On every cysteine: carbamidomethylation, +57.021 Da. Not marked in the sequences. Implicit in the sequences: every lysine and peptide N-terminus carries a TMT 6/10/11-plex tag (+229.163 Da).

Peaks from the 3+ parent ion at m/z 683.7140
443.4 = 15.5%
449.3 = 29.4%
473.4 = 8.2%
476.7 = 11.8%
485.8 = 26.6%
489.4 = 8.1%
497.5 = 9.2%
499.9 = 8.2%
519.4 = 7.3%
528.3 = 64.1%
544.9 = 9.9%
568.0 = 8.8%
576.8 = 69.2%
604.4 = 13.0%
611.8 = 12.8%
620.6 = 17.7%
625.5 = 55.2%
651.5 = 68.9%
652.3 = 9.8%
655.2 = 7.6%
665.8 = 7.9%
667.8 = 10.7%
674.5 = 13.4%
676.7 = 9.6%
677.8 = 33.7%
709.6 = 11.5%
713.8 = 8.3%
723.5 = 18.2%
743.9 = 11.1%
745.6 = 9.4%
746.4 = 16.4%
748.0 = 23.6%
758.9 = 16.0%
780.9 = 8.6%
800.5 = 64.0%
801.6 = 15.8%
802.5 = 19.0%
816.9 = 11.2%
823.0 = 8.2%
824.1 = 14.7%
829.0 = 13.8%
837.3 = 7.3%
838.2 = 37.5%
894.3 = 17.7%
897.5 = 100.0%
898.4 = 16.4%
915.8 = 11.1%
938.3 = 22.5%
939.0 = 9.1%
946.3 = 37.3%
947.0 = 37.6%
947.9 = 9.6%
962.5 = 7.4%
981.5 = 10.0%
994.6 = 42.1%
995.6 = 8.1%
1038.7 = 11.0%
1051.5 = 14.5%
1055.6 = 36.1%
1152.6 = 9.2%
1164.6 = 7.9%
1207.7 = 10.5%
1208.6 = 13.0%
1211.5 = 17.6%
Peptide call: EREGPSLGPPPVASALSR 0.99
Calculated mass: 2048.1217 Da
Explained intensity: 57%
Backbone bonds with an ion: 9 of 17
Protein's organism: Homo sapiens
Stretches of unproven order: E1-S6, P11-V12, A13-S14, L16-S17
Ion assignments: 604.4 y6; 800.5 y8; 897.5 y9; 449.3 y9(2+); 994.6 y10; 1051.5 y11; 1164.6 y12; 443.4 b6(2+); 499.9 b7(2+); 1055.6 b8; 528.3 b8(2+); 1152.6 b9; 576.8 b9(2+); 625.5 b10(2+); 723.5 b12(2+); 802.5 b14(2+); 838.2 b15(2+); 938.3 b17(2+); 665.8 y14-H2O(2+); 981.5 b7-NH3; 519.4 b8-H2O(2+); 758.9 b13(2+) or y16-H2O(2+); 677.8 parent-H2O(3+); 801.6 y8 iso1; 898.4 y9 iso1; 995.6 y10 iso1

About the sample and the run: This one is from Homo sapiens. Sample details: fraction: 17. The proteins had been digested by trypsin. The instrument was Orbitrap Fusion Lumos, and the fragmentation method was CID. Expect fragment mass errors of up to 0.5 m/z.